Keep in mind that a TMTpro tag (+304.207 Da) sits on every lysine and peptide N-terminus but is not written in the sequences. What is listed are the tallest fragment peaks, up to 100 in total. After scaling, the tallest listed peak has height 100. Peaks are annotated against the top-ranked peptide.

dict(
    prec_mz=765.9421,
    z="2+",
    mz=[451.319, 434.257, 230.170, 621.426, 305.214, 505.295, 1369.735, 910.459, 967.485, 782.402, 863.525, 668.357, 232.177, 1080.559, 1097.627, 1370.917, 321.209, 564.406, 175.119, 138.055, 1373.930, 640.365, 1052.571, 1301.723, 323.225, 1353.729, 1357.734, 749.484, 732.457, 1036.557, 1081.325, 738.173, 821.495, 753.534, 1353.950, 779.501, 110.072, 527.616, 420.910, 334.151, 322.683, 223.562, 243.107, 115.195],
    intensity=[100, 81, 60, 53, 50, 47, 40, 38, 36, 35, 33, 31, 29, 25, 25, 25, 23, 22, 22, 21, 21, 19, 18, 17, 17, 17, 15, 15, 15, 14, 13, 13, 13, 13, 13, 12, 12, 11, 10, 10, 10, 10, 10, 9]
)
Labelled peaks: 451.319 y1; 564.406 y2; 621.426 y3; 749.484 y4; 863.525 y5; 1097.627 y7; 434.257 b1; 505.295 b2; 668.357 b3; 782.402 b4; 910.459 b5; 967.485 b6; 1080.559 b7; 732.457 y4-NH3; 640.365 a3; 1052.571 a7; 243.107 internal NQ; 305.214 intact tag
Possible peptides:
1. EAYNQGLK, very strong, 99%
Modified residues: only the fixed ones; Molecular formula: C56[13C]14H113N13[15N]4O20; Theoretical neutral mass: 1529.8699 Da; Backbone bonds with an ion: 7 of 7; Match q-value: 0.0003; Protein's organism: Mus musculus

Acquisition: Taxonomy: Mus musculus. Sample conditions: strain: C57BL/6J; genotype: wild type; mixed in run: ages 6, 15, 24 and 30 months. Proteins were cut into peptides with trypsin. The peptides were measured on Orbitrap Fusion Lumos.